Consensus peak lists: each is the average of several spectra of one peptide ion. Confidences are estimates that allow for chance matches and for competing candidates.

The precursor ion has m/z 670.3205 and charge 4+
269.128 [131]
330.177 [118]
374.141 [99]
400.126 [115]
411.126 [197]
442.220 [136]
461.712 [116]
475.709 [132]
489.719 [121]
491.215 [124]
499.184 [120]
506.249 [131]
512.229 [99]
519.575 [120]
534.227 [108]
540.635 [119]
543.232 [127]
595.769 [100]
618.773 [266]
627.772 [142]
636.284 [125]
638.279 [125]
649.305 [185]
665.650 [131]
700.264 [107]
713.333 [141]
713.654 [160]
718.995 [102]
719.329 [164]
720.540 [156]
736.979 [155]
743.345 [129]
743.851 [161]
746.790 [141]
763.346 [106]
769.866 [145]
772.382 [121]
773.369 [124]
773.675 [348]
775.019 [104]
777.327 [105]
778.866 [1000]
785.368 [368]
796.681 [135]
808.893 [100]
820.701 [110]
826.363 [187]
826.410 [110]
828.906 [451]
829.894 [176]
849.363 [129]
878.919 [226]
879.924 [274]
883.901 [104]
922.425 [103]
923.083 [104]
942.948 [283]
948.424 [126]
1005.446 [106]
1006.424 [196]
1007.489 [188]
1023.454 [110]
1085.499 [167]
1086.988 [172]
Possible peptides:
#1 ALASYC[+57.0215]QQTVATLWHYHGGC[+57.0215]VAGK, 0.90
Elemental formula: C118H176N34O34S2; Calculated monoisotopic mass: 2677.2530 Da; Order not shown by the fragments: A1-Y5, C6-Q7, T12-L13, H17-K24
Assignments:
778.87  y14^2+
785.37  y8
942.95  y17^2+
878.92  y16^2+
411.13  int SYC[+57.0215]
1006.42  b9-NH3
1086.99  y19^2+
1085.50  y10
743.85  y13^2+ isotope
769.87  y14-H2O^2+
627.77  y11-NH3^2+
506.25  b5
743.35  y13^2+
543.23  y10^2+
948.42  y9
636.28  y11^2+
519.58  y14^3+
1023.45  b9
1005.45  b9-H2O
777.33  b7-NH3
922.43  b8
374.14  int GGC[+57.0215]V

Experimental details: Biological source: Zea mays. The fragmentation method was CID.